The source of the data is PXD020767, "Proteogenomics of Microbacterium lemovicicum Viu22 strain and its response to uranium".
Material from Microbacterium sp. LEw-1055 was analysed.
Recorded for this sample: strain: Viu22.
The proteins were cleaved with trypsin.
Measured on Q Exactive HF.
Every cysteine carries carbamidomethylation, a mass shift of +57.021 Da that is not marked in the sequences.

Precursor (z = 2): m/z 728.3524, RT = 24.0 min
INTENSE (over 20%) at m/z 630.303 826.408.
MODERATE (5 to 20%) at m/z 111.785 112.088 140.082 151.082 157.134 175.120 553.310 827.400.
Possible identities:
1. ALRPDASDPTCPR: 90%
Formula: C59H98N20O21S | Calculated monoisotopic mass: 1454.6936 Da | Share of listed intensity explained: 83% | Bonds covered: 3 of 12 | Order not fixed by the main ion series: A1-D5, A6-D8, P9-P12
Ion assignments:
mz,ion
112.088,immonium R-NH3
157.134,a(2)
175.120,y(1)
553.310,b(5)
630.303,y(5)
826.408,b(8)